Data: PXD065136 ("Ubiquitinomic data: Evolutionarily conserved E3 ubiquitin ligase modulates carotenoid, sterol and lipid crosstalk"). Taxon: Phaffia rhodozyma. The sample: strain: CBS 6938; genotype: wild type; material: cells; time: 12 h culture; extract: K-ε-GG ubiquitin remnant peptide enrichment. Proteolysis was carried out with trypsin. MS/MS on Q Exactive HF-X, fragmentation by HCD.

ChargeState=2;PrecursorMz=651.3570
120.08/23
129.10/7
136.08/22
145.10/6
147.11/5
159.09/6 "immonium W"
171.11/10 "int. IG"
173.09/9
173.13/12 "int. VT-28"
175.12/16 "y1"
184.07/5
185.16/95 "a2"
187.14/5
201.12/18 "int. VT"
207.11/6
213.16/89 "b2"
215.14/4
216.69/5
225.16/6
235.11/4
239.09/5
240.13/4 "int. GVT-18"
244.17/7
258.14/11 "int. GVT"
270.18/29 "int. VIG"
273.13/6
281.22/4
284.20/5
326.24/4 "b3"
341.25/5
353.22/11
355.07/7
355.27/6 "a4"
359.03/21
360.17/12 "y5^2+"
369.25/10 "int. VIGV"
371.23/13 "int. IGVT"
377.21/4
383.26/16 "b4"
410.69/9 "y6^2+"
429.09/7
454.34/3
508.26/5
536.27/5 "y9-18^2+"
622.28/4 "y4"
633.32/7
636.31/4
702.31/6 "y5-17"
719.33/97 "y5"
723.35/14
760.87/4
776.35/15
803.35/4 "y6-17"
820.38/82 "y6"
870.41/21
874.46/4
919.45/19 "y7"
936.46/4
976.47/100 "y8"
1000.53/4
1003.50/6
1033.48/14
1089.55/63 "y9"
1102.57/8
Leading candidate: LVIGVTPTC(cam)WR
Match confidence: firm
Other possibilities: none
Modifications: carbamidomethylation on C9; Calculated mass: 1300.6962 Da; Precursor error: +2.5 ppm; Intensity explained: 71%; Cleavages seen: 7 of 10; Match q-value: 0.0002; Protein match: chitin deacetylase (A0A0F7SG52); Location: 259-269; Species: Phaffia rhodozyma; Residues the ladder does not order: L1-V2, T8-W10